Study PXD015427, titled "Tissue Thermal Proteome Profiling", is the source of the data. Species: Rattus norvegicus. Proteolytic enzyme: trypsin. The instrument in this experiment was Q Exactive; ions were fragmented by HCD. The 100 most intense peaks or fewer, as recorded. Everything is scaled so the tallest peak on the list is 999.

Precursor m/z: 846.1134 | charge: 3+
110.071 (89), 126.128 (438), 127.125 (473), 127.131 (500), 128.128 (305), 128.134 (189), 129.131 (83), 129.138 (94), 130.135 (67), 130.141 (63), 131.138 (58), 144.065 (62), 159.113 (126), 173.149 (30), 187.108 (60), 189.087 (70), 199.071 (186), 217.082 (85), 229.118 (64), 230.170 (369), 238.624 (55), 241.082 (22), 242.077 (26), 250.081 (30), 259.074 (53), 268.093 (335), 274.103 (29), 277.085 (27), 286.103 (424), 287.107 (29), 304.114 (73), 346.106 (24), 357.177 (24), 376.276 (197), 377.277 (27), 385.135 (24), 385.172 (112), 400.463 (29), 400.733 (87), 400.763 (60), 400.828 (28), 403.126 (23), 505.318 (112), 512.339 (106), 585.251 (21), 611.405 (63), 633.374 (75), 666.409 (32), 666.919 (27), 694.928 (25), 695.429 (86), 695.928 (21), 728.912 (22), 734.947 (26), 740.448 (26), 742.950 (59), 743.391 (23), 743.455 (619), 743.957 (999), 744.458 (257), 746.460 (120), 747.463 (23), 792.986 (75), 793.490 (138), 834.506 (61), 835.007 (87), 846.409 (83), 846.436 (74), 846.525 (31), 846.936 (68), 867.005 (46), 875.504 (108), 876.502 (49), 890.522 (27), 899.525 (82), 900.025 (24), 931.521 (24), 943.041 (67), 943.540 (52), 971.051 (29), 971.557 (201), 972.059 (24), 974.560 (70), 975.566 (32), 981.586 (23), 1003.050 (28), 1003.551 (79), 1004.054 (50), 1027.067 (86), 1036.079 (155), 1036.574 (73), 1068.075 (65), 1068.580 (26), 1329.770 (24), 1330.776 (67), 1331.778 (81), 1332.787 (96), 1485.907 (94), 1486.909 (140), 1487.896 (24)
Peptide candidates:
1. DTSVEGSEM(ox)VPGK(tmt)VELQEK(tmt) (very high, 99%)
Modifications: oxidation on M9, a TMT 6/10/11-plex tag on K13 and a TMT 6/10/11-plex tag on K19; Chemical formula: C102[13C]8H184N24[15N]2O39S; Calculated mass: 2535.3144 Da; Explained intensity: 68%; Bonds covered: 12 of 18; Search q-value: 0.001; Organism: Rattus norvegicus; Observed mass: 2535.318 Da
Peaks accounted for: 743.957 y9++ M+1, 743.455 y9++, 127.131 reporter, 127.125 reporter, 126.128 reporter, 286.103 b3-H2O+, 230.170 cleaved tag, 128.128 reporter, 744.458 y9++ M+2, 376.276 y1+, 128.134 reporter, 199.071 b2-H2O+, 1486.909 y9+ M+1, 793.490 y10++ M+1, 746.460 y4+, 505.318 y2+, 385.172 b4-H2O+, 875.504 y5+, 512.339 internal PGK(tmt), 129.138 reporter, 1485.907 y9+, 217.082 b2+, 129.131 reporter, 792.986 y10++, 633.374 y3+, 304.114 b3+, 189.087 a2+, 974.560 y6+, 130.135 reporter, 130.141 reporter, 611.405 internal VPGK(tmt), 131.138 reporter, 876.502 y5+ M+1, 975.566 y6+ M+1, 971.051 y14-CH4SO++, 287.107 b3-H2O+ M+1, 274.103 internal EGS, 1003.050 y14++, 377.277 y1+ M+1, 734.947 y9-NH3++, 740.448 internal PGK(tmt)VE, 694.928 y8++, 747.463 y4+ M+1